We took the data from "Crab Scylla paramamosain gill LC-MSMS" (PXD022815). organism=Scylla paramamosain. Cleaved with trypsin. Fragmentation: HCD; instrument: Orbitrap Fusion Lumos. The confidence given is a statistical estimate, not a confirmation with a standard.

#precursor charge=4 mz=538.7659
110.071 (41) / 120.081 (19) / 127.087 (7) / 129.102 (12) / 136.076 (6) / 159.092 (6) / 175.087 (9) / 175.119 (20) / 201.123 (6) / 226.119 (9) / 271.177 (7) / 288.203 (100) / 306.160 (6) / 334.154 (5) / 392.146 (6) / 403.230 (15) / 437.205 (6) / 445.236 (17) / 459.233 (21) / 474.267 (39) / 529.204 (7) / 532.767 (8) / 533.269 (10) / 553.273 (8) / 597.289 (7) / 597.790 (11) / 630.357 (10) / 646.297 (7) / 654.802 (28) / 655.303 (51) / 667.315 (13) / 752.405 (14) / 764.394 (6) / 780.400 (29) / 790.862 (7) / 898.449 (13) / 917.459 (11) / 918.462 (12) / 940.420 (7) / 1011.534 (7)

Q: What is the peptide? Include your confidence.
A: PSRPDNIHFEDVDGVADIR
How sure: 99%

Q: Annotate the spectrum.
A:
288.203 y2
110.071 H immonium
474.267 y4
780.400 b7
654.802 b11 2+
459.233 b8 2+
175.119 y1
120.081 F immonium
403.230 y3
752.405 a7
667.315 b6
918.462 b8 M+1
917.459 b8
630.357 y6
533.269 b9 2+ M+1
553.273 b5
532.767 b9 2+
597.289 b10 2+
271.177 y2-NH3
529.204 internal-HFED
392.146 internal-FED